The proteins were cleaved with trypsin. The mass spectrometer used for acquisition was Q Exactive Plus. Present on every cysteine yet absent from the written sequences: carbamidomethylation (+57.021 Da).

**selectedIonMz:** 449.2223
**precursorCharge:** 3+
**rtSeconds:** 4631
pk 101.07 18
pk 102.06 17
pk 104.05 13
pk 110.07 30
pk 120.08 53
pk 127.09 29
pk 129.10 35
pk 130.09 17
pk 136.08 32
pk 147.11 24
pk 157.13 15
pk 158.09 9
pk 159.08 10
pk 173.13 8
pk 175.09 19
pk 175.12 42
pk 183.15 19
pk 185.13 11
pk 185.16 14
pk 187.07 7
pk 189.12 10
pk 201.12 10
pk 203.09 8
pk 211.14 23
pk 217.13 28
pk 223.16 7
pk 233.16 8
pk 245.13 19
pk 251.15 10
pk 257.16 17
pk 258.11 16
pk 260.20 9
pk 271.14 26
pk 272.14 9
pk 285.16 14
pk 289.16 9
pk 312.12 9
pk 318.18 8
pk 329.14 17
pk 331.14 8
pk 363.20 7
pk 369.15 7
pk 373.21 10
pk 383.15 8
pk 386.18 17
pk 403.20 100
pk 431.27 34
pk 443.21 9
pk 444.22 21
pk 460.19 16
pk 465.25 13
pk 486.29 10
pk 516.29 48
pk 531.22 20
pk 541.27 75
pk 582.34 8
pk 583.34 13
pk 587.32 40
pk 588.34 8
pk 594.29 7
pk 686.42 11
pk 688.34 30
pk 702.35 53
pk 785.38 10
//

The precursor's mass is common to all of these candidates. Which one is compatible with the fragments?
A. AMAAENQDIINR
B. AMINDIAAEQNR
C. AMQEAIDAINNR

C; AMQEAIDAINNR. Ion matches (b and y): 3 for A, 4 for B and 10 for C.

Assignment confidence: almost certain, 99%
Peak identities:
- y1+, 175.12
- y2+, 289.16
- y3+, 403.20
- y4+, 516.29
- y5+, 587.32
- y6+, 702.35
- b2+, 203.09
- b3+, 331.14
- b4+, 460.19
- b5+, 531.22
- y1-NH3+, 158.09
- y2-NH3+, 272.14
- y3-NH3+, 386.18
- a2+, 175.09
- int(QEA), 329.14
- imm. Q, 101.07
- imm. E, 102.06
- imm. M, 104.05